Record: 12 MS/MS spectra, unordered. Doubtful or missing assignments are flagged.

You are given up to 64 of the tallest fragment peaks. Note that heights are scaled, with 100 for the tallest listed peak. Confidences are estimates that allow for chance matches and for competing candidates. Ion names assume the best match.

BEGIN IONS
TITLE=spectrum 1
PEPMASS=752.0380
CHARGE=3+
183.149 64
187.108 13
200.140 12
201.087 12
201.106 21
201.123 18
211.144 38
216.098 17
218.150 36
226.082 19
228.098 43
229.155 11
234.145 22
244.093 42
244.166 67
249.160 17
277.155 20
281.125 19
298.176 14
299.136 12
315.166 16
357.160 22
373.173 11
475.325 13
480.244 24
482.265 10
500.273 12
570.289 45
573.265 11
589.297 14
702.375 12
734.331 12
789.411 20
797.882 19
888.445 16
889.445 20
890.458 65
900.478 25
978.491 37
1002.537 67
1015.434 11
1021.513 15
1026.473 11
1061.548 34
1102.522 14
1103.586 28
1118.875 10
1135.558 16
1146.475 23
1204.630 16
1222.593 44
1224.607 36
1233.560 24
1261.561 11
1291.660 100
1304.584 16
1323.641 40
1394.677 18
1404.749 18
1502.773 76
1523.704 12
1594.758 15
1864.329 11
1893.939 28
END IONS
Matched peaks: y2 +SK 234.145, y4 +KL 475.325, y9 1021.513, y10 +N 1135.558, y11 +S 1222.593, y12 +T 1323.641, y13 +A 1394.677, y15 +AE 1594.758, y15++ 797.882, y18 +SLV 1893.939, b3-H2O 244.093
Likeliest peptide: SSSVSLVAEATSNTNSEDKLSK 0.90
Calculated mass: 2253.0972 Da; Explained intensity: 17%; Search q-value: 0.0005; Order not fixed by the main ion series: S1-V4, S5-V7, A8-E9, T14-D18, K19-L20, S21-K22

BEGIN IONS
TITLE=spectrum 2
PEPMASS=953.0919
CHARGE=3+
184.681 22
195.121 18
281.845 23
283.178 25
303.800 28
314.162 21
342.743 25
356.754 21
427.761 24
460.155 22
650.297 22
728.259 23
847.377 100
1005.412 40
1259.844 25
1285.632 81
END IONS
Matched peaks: y8 847.377, y12 1285.632
Likeliest peptide: (+42.01)-MDSTDLFDVFEETPVELPTDSNGEK 0.60

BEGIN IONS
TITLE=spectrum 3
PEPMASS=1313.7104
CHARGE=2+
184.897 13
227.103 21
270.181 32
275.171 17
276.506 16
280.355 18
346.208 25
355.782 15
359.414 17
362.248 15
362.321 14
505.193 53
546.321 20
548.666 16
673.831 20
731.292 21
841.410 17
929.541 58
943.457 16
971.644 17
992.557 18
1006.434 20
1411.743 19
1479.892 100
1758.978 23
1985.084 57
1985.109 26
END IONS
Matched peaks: y3 +GAK 275.171, y4 +A 346.208, y6 +SI 546.321, y10 929.541, y15 1479.892, b3 +IGV 270.181, int. PEYD 505.193, int. PEPEYD 731.292
Likeliest peptide: IGVFPEPEYDPVIQIANVVSIAGAK 0.90
Calculated mass: 2625.4054 Da; Explained intensity: 46%; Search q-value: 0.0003; Order not fixed by the main ion series: I1-V3, F4-D10, P11-I15, A16-V19, S20-I21, G23-K25

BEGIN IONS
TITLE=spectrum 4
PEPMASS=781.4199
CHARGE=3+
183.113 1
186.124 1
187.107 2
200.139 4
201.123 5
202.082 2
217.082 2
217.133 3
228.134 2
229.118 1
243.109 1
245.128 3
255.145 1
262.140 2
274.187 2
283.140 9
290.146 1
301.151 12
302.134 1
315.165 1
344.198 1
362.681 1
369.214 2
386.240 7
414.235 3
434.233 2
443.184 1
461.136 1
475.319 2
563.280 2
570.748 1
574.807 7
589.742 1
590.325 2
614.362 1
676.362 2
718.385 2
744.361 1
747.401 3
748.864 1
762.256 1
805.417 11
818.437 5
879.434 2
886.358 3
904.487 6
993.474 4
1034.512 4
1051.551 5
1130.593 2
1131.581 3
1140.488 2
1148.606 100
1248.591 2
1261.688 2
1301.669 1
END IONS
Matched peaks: y2 +DR 290.146, b2 +SL 201.123, b10 1148.606, b10++ 574.807, b11 +L 1261.688, b2-H2O 183.113, b10-H2O 1130.593, b10-NH3 1131.581, int. LM 245.128
Likeliest peptide: SLMIFDRAITLIHLHQYDR 0.60

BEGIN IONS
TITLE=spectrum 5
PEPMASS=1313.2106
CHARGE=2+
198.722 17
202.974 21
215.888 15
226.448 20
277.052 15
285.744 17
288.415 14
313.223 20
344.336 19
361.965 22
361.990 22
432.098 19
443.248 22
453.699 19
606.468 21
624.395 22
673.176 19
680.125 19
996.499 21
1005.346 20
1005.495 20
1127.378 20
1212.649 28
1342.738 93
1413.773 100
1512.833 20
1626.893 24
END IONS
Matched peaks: y12 1342.738, y13 +A 1413.773, y14 +V 1512.833, y15 +N 1626.893, b4 443.248, b11 1212.649
Likeliest peptide: LLESLLDSQNVAPVDNAWISLISK 0.60

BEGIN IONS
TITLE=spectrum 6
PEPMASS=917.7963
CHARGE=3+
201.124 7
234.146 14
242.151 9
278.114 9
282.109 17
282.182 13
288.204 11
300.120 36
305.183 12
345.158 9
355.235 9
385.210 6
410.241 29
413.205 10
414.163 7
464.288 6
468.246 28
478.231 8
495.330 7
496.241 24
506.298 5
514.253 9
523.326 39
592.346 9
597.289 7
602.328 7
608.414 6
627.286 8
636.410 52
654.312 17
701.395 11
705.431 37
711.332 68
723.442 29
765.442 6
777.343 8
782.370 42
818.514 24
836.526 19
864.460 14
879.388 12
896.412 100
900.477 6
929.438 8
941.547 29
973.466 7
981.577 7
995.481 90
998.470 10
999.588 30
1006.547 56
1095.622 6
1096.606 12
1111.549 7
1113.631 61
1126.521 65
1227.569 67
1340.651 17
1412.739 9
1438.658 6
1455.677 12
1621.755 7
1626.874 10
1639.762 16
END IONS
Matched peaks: y2 +LR 288.204, y6 602.328, y7 +V 701.395, y8 +Y 864.460, b3 +TGW 345.158
Likeliest peptide: TGWLVEIVNYNVENQQYVAAGDLR 0.60

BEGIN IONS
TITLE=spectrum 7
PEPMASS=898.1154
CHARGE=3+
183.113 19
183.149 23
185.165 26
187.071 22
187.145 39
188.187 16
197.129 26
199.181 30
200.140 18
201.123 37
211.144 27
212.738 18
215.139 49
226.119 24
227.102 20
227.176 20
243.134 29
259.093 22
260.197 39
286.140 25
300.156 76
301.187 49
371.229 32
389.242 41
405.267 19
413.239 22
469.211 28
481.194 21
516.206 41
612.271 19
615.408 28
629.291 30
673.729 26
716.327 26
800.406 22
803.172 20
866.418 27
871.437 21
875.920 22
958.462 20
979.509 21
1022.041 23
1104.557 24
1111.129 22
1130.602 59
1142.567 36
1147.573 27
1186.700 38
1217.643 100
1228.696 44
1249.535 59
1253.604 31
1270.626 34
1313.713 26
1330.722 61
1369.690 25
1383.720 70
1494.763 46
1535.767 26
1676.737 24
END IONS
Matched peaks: y2 +LK 260.197, y3 +E 389.242, y5 +LI 615.408, y10 1130.602, y11 +S 1217.643, y12 +I 1330.722, b2 +DA 187.071, b5 +NSQ 516.206, b6 +I 629.291, b11 1249.535, y3-H2O 371.229
Likeliest peptide: DANSQIQAYEEIISSNENALIELK 0.90
Calculated mass: 2691.3239 Da; Explained intensity: 27%; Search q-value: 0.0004; Order not fixed by the main ion series: D1-A2, N3-Q5, Q7-E11, S15-A19, L23-K24

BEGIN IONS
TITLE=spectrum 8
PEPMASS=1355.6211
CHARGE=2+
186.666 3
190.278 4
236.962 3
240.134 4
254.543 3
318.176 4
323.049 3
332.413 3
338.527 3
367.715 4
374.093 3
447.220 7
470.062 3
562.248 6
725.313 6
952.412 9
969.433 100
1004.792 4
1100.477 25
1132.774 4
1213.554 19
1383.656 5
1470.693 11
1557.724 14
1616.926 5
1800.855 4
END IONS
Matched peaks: y3 +GNK 318.176, y4 +E 447.220, y5 +D 562.248, y6 +Y 725.313, y8 +PF 969.433, y9 +M 1100.477, y10 +L 1213.554, y12 +GI 1383.656, y13 +S 1470.693, y14 +S 1557.724, y8-NH3 952.412
Likeliest peptide: GDLGGFYTVDQSSGILMPFYDEGNK 0.90
Calculated mass: 2709.2268 Da; Explained intensity: 79%; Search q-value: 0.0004; Order not fixed by the main ion series: G1-Q11, G14-I15, P18-F19, G23-K25

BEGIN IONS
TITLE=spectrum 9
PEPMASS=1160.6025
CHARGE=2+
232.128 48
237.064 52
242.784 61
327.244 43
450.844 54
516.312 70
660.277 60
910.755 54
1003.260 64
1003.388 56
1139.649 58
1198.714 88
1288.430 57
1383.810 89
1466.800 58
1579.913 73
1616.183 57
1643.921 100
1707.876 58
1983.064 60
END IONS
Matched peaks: y4 516.312, y10 1198.714, y12 +NA 1383.810, y14 +IM(+15.99) 1643.921, y14-CH4SO 1579.913
Likeliest peptide: GYDNQVIM(+15.99)NASLQQLIEVLR 0.60

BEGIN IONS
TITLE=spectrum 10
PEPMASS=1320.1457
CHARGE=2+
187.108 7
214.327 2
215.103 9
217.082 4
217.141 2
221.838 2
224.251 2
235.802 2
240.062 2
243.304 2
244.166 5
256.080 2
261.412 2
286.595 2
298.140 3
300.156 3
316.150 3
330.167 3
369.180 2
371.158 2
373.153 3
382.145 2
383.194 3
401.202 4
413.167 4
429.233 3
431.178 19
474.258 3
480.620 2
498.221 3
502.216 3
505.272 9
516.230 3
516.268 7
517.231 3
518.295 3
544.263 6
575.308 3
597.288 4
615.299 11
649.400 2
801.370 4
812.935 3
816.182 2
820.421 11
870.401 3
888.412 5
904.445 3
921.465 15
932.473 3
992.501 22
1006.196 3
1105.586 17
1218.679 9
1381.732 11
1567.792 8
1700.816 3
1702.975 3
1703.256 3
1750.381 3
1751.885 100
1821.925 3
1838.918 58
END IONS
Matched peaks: y4 505.272, y7 +SLD 820.421, y8 +T 921.465, y9 +A 992.501, y10 +L 1105.586, y11 +L 1218.679, y12 +Y 1381.732, y14 +GE 1567.792, y16 +PS 1751.885, y17 +S 1838.918, b2 +DV 215.103, b3 +T 316.150, b4 +D 431.178, b5 +I 544.263, b6 +A 615.299, b7 +W 801.370, b8 +S 888.412, y8-NH3 904.445, b3-H2O 298.140, b4-H2O 413.167, b6-H2O 597.288, b8-H2O 870.401, b16-H2O 1700.816, a2 187.108, a5 516.268, int. TD 217.082, int. DIA 300.156, int. TDI 330.167, int. PSGE 371.158, int. TDIA 401.202, int. VTDI 429.233
Likeliest peptide: DVTDIAWSPSGEYLLATSLDQTTR 0.99
Calculated mass: 2638.2762 Da; Explained intensity: 81%; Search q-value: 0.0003; Order not fixed by the main ion series: D1-V2, P9-S10, G11-E12, S18-D20, Q21-R24

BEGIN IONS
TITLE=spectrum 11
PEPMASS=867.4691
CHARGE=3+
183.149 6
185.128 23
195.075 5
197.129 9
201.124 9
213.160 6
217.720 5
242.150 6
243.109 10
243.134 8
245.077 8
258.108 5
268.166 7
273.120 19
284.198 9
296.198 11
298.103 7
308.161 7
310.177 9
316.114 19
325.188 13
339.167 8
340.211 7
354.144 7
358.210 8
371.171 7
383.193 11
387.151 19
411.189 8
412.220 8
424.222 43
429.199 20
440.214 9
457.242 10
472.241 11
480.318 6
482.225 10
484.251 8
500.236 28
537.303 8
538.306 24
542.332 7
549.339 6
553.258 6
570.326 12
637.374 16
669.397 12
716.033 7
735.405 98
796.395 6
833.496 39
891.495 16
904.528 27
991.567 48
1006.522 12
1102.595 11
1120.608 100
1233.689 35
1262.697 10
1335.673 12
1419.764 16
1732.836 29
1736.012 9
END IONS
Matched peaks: y2 +YK 310.177, y3 +N 424.222, y4 +I 537.303, y6 +PT 735.405, y8 +GV 891.495, y9 +D 1006.522, y12 +TDL 1335.673, b3 +TGN 273.120, b5 +IA 457.242, b6 +L 570.326, b7 +V 669.397, b5-NH3 440.214, a6 542.332, int. ALV 284.198, int. NQQ 371.171, int. INQQ 484.251
Likeliest peptide: TGNIALVINQQLTDLDGVPTINYK 0.90
Calculated mass: 2599.3857 Da; Explained intensity: 29%; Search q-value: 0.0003; Order not fixed by the main ion series: T1-N3, I4-A5, I8-L12, T13-L15, G17-V18, P19-T20, Y23-K24

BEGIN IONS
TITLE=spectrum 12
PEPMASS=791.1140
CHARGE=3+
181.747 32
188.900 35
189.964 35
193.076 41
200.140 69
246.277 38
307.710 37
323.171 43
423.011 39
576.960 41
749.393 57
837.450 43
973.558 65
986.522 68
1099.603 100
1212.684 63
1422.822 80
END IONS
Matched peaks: y8 986.522, y9 +L 1099.603, y10 +L 1212.684, y12 +PI 1422.822, b8 749.393, a2 200.140, int. APPG 323.171
Likeliest peptide: NIQAPPGAISPILLYFSTLLDK 0.60

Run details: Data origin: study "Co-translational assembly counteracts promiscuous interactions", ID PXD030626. Derived from Saccharomyces cerevisiae. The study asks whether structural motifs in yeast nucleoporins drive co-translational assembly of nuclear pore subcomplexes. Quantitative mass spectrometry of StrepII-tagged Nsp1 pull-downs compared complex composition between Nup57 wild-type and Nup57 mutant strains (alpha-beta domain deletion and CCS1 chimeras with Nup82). Strep-Tactin affinity pull-down eluates reduced (TCEP), alkylated (IAA), S-trap tryptic digestion, OASIS desalting; nano-LC C18 (50 cm) 90 min gradient, data-dependent HCD on Orbitrap Fusion Lumos. Protease: trypsin. Instrument | Orbitrap Fusion Lumos. Fragments with a clear isotope pattern were recalculated as singly charged ions.